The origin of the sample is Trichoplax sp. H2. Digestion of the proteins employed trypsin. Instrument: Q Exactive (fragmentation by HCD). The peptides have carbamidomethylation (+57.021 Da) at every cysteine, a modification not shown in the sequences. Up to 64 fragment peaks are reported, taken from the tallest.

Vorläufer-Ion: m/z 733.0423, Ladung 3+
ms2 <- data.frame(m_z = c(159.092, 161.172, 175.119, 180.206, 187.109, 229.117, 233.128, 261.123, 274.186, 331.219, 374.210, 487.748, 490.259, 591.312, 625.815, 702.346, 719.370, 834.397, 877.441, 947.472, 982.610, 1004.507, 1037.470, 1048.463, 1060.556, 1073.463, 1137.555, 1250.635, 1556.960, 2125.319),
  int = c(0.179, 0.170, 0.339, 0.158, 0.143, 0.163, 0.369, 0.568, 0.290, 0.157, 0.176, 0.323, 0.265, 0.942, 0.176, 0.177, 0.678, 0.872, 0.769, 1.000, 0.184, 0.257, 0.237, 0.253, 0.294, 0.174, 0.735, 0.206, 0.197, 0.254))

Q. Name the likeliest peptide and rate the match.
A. AGTNKEIYPYILDQTSEVR - secure, 99%

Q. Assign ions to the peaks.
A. [(175.119, "y1 +R"), (274.186, "y2 +V"), (490.259, "y4 +SE"), (591.312, "y5 +T"), (719.370, "y6 +Q"), (834.397, "y7 +D"), (947.472, "y8 +L"), (1060.556, "y9 +I"), (877.441, "b8"), (487.748, "b9++ +P"), (1137.555, "b10 +Y"), (1250.635, "b11 +I"), (625.815, "b11++"), (702.346, "y6-NH3"), (229.117, "LD internal"), (233.128, "YP-CO internal"), (261.123, "YP internal")]

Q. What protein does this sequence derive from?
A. Cytochrome c oxidase subunit 5A, mitochondrial (TRIADDRAFT_22356, B3RT21, Trichoplax adhaerens), residues 73 to 91.